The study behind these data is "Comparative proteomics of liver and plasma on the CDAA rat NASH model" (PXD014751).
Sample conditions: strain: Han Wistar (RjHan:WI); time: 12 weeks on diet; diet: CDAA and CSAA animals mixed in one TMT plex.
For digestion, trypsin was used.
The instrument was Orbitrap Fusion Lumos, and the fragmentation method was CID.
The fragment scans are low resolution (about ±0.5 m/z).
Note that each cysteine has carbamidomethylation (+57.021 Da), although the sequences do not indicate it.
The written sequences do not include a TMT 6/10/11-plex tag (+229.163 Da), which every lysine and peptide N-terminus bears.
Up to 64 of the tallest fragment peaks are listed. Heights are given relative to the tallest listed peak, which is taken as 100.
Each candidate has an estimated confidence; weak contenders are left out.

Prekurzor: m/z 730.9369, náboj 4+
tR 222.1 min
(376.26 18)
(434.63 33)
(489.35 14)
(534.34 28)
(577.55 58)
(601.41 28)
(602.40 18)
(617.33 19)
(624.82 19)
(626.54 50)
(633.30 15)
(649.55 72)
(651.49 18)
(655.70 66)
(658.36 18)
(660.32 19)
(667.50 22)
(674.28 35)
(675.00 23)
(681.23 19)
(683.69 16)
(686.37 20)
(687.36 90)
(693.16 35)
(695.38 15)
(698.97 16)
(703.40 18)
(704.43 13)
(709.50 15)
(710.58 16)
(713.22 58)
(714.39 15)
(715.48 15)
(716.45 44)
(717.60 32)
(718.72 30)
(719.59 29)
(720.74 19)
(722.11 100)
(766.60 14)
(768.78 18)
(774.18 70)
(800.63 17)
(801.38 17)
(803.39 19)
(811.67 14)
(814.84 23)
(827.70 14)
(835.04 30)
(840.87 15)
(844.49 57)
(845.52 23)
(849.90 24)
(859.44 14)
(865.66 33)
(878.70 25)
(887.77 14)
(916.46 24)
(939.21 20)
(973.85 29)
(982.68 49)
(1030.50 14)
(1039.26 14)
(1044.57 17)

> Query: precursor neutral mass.
2919.718 Da, the result of (m/z minus 1.00728) times 4.

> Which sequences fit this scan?
KEKLDSVIEFSIQDSLLIR
P(correct): 0.99
Next best: none found

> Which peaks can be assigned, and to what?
{"y5": 601.41, "y7": 844.49, "y9": 1044.57, "b5++": 651.49, "b9++": 865.66, "b9+++": 577.55, "b10++": 939.21, "b10+++": 626.54, "b11++": 982.68, "b11+++": 655.70, "b12++": 1039.26, "b12+++": 693.16, "b14+++": 774.18, "y6 or b2": 716.45, "y7 13C": 845.52}

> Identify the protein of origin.
Adenylate kinase 2, mitochondrial (Ak2, P29410), residues 119 to 137.

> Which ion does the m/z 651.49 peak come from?
Peak at m/z 651.49, assigned b5++: the first 5 residues (KEKLD), charge 2+.

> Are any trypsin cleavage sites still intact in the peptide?
2 altogether: after K1 and K3.